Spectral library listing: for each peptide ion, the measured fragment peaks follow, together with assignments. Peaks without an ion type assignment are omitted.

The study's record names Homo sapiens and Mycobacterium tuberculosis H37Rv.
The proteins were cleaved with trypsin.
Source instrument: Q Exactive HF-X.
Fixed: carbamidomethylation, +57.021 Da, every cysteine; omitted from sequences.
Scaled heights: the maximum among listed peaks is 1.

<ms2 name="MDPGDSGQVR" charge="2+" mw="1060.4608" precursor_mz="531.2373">
<Mz>101.072 104.054 155.082 175.119 219.080 247.075 270.109 408.204 459.269 546.300 661.330 718.349 815.403</Mz>
<i>0.076 0.086 0.071 0.183 0.127 0.136 0.084 1.000 0.129 0.257 0.255 0.592 0.521</i>
<ion>"imm Q" "imm M" "int. PG" "y1" "a2" "b2" "int. DPG" "y8^2+" "y4" "y5" "y6" "y7" "y8"</ion>
</ms2>
Estimated confidence: almost certain, 99%

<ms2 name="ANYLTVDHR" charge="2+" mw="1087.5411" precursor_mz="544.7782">
<Mz>110.072 112.087 136.076 158.093 169.061 173.129 175.119 186.087 201.124 215.139 312.178 349.151 445.209 526.272 627.322 740.405 903.470</Mz>
<i>0.555 0.084 0.764 0.148 0.128 0.068 0.615 0.824 0.152 0.069 1.000 0.352 0.068 0.263 0.839 0.484 0.250</i>
<ion>"imm H" "imm R-17" "imm Y" "a2" "b2-17" "int. TV-28" "y1" "b2" "int. TV" "int. LT" "y2" "b3" "b4-17" "y4" "y5" "y6" "y7"</ion>
</ms2>
Estimated confidence: almost certain, 99%

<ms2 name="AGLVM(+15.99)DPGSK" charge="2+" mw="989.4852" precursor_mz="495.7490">
<Mz>101.071 129.066 129.102 130.086 143.118 147.113 171.113 185.165 213.160 216.133 234.145 242.150 263.071 291.166 313.223 341.218 362.139 370.208 375.178 388.219 503.246 586.284 650.282 685.352 749.350 862.435 919.453</Mz>
<i>0.049 0.051 0.118 0.050 0.071 0.054 0.082 0.149 0.067 0.032 0.041 0.365 0.049 0.038 0.067 0.049 0.086 0.091 0.100 1.000 0.109 0.112 0.485 0.098 0.333 0.056 0.046</i>
<ion>"a2" "b2" "y1-18" "y1-17" "int. GL-28" "y1" "int. GL" "int. LV-28" "int. LV" "y2-18" "y2" "b3" "int. M(+15.99)D" "y3" "a4" "b4" "int. VM(+15.99)D" "y4-18" "y7^2+" "y4" "y5" "y6-64" "y6" "y7-64" "y7" "y8" "y9"</ion>
</ms2>
Estimated confidence: almost certain, 99%